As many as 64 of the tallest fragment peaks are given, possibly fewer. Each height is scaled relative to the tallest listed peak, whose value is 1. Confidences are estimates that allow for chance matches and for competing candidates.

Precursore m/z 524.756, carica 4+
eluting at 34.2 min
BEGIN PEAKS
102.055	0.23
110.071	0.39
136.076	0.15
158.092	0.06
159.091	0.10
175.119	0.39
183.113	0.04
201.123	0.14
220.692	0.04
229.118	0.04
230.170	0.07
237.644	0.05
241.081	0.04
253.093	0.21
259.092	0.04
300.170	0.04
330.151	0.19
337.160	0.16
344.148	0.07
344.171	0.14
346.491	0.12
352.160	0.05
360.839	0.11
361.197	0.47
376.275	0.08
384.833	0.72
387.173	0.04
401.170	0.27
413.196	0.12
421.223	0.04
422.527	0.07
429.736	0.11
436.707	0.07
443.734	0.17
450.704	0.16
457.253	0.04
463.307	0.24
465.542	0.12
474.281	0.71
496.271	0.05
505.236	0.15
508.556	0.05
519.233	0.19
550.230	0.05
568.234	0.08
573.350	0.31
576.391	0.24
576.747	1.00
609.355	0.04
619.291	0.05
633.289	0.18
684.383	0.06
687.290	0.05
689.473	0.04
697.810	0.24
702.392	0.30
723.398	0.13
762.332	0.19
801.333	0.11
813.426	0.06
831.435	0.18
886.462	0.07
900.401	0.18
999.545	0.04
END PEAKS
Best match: [TMT6plex]-C[Carbamidomethyl]C[Carbamidomethyl]HNVHDLEEVLWR
Certainty: very strong
Competing matches: none found
Mods: a TMT 6/10/11-plex tag on the N-terminus, carbamidomethylation on C1 and carbamidomethylation on C2; Formula: C87[13C]4H139N26[15N]O26S2; Calculated mass: 2094.9931 Da; Share of listed intensity explained: 77%; Bond coverage: 12 of 13; Protein match: RNA polymerase sigma factor SigA (sigA, A0A6P1ZME2); Taxon: Oceanidesulfovibrio marinus; Order not fixed by the main ion series: C1-C2
Fragment assignments: 102.055: imm. E; 110.071: imm. H; 158.092: y1-NH3; 159.091: imm. W; 175.119: y1; 201.123: internal-DL-CO; 229.118: internal-DL; 230.170: whole tag; 237.644: y3^2; 241.081: internal-EE-H2O; 253.093: internal-HD; 259.092: internal-EE; 300.170: internal-LW; 344.148: b3^2; 344.171: y2-NH3; 346.491: b6^3; 352.160: internal-VHD; 361.197: y2; 384.833: b7^3; 401.170: b4^2; 422.527: b8^3; 450.704: b5^2; 457.253: y3-NH3; 465.542: b9^3; 474.281: y3; 508.556: b10^3; 519.233: b6^2; 550.230: b2; 568.234: b7-NH3^2; 573.350: y4; 576.747: b7^2; 633.289: b8^2; 684.383: y5-H2O; 687.290: b3; 697.810: b9^2; 702.392: y5; 762.332: b10^2; 801.333: b4; 813.426: y6-H2O; 831.435: y6; 900.401: b5
Looks chimeric with: [TMT6plex]-HEINYLLSK[TMT6plex] (3+, m/z 525.65): 376.275: y1; 463.307: y2; 496.271: b2; 576.391: y3; 609.355: b3; 689.473: y4; 723.398: b4; 886.462: b5; 999.545: b6

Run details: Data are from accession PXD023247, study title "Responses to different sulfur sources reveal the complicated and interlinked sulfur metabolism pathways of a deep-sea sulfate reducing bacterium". The sample was prepared from Oceanidesulfovibrio marinus. The sample: run type: fraction series; strain: CS1; material: cells. Cleavage enzyme: trypsin. Fragmentation by HCD; spectra measured on Q Exactive Plus.